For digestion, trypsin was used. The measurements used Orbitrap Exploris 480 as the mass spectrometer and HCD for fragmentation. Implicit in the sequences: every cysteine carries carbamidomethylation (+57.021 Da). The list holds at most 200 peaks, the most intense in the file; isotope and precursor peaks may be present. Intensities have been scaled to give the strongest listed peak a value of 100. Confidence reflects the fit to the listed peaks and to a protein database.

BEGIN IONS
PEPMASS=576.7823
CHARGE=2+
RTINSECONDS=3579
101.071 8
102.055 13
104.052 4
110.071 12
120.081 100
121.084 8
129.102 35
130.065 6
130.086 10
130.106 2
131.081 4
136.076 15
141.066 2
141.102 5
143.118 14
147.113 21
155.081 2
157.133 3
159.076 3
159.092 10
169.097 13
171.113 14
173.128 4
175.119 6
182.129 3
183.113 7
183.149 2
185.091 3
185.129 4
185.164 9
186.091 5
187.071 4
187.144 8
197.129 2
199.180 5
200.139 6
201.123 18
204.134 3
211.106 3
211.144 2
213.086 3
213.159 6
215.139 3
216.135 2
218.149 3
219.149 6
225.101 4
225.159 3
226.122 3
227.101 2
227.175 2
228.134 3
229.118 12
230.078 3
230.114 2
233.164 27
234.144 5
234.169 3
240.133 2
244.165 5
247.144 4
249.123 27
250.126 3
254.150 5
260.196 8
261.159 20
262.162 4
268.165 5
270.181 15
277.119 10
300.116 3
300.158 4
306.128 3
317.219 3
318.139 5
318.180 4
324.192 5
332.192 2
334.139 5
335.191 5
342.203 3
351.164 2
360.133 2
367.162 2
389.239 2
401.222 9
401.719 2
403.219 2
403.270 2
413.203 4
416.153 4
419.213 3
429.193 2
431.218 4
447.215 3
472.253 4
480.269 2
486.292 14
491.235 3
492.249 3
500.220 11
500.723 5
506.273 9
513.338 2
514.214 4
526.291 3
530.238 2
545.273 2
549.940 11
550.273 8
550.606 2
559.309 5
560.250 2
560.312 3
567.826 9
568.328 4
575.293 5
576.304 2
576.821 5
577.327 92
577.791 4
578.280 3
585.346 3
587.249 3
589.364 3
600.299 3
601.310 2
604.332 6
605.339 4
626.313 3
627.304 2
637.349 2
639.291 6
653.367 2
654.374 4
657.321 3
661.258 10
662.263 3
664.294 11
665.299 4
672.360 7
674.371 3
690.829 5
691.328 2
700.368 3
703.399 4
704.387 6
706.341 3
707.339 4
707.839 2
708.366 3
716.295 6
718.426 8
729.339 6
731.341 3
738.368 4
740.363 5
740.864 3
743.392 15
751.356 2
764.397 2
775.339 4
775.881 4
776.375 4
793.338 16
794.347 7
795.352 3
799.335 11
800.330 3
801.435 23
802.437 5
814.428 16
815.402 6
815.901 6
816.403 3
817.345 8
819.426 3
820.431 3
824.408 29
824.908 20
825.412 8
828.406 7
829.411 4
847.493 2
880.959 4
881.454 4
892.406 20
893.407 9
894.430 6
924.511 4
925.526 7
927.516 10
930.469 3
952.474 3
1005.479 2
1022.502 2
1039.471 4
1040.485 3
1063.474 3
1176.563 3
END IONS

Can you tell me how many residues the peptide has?
10 residues long.

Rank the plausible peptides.
#1 LFVEGDM[Oxidation]TPK (high, 99%)

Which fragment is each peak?
immonium E = 102.055; immonium M = 104.052; immonium F = 120.081; immonium F iso1 = 121.084; y1-H2O = 129.102; y1-NH3 = 130.086; y1-H2O iso1 = 130.106; y1 = 147.113; a2 = 233.164; a2 iso1 = 234.169; y2 = 244.165; b2 = 261.159; b2 iso1 = 262.162; y4 = 492.249; y6-CH4SO = 600.299; y6 = 664.294; y6 iso1 = 665.299; y7-CH4SO = 729.339; y7 = 793.338; y7 iso1 = 794.347; y7 iso2 = 795.352; y8-CH4SO = 828.406; y8-CH4SO iso1 = 829.411; y8 = 892.406; y8 iso1 = 893.407; y9 = 1039.471
Likely interfering peptide: HYQTGETIPDSLIEK/3 at m/z 577.62, with y3 = 389.239; b4 = 530.238; b6 = 716.295; y7 = 801.435; b7 = 817.345